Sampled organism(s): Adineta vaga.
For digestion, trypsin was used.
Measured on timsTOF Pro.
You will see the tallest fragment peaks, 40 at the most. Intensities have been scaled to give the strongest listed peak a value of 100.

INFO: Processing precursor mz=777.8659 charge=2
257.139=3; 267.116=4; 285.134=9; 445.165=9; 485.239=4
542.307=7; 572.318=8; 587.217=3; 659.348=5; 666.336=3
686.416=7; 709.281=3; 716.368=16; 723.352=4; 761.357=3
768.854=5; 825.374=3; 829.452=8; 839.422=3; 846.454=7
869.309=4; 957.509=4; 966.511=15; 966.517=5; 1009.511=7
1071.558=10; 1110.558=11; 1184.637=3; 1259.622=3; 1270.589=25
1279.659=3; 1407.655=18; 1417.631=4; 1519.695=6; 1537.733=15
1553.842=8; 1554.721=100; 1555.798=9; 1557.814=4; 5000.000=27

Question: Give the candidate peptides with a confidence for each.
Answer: FHC[Carbamidomethyl]TYC[Carbamidomethyl]PTVLTR 0.99

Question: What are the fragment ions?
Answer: 1554.721 = parent; 1270.589 = y10; 1407.655 = y11; 1110.558 = y9; 285.134 = b2; 445.165 = b3; 686.416 = y6; 846.454 = y7; 1009.511 = y8; 768.854 = parent-H2O²⁺; 869.309 = b6; 257.139 = a2; 709.281 = b5

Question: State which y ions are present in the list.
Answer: y6, y7, y8, y9, y10 and y11.

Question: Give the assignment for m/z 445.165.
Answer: Assignment for m/z 445.165: b3, i.e. the first 3 residues (FHC), charge 1+.

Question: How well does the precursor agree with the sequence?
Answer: m/z (calc) = 777.8632; error = +3.4 ppm.